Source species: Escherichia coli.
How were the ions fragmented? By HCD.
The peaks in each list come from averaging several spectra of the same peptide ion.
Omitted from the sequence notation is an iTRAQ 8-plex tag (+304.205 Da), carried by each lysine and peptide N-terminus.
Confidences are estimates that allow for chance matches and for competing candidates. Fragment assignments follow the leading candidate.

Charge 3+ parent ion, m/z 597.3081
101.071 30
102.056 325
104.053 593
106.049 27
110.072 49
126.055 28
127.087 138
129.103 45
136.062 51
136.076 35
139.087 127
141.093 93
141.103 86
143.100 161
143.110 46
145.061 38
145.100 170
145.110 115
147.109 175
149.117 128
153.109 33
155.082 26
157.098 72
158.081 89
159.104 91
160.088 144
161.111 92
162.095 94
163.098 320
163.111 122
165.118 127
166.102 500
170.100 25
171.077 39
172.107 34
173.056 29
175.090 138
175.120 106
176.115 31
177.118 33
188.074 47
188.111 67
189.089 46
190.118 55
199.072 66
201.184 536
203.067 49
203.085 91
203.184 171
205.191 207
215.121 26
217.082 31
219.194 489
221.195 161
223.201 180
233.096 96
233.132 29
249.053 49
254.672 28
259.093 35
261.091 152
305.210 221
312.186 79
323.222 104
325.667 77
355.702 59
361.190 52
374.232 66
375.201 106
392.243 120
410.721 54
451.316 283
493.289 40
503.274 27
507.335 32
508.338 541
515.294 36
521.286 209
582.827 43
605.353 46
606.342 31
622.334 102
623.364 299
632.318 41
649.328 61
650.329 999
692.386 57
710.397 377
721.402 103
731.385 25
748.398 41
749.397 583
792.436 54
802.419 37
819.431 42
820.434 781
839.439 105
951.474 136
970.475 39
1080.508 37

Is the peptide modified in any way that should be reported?
Yes. On the peptide: deamidation on N9.

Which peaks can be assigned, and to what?
451.316 is y1 +K | 508.338 is y2 +G | 254.672 is y2++ | 623.364 is y3 +N[Deamidated] | 312.186 is y3++ | 710.397 is y4 +S | 355.702 is y4++ | 839.439 is y5 +E | 970.475 is y6 +M | 392.243 is b1 +S | 521.286 is b2 +E | 650.329 is b3 +E | 749.397 is b4 +V | 820.434 is b5 +A | 951.474 is b6 +M | 1080.508 is b7 +E | 605.353 is y3-H2O | 606.342 is y3-NH3 | 692.386 is y4-H2O | 503.274 is b2-H2O | 632.318 is b3-H2O | 731.385 is b4-H2O | 802.419 is b5-H2O | 493.289 is a2 | 622.334 is a3 | 721.402 is a4 | 792.436 is a5 | 145.061 is internal N[Deamidated]G-CO | 173.056 is internal N[Deamidated]G | 175.090 is internal AM-CO | 189.089 is internal ES-CO | 199.072 is internal ES-H2O | 203.067 is internal SN[Deamidated] | 203.085 is internal AM | 217.082 is internal ES | 233.096 is internal ME-CO | 259.093 is internal EE | 261.091 is internal ME | 102.056 is imm(E) | 104.053 is imm(M) | 305.210 is cleaved tag

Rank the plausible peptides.
SEEVAMESN[Deamidated]GK - very strong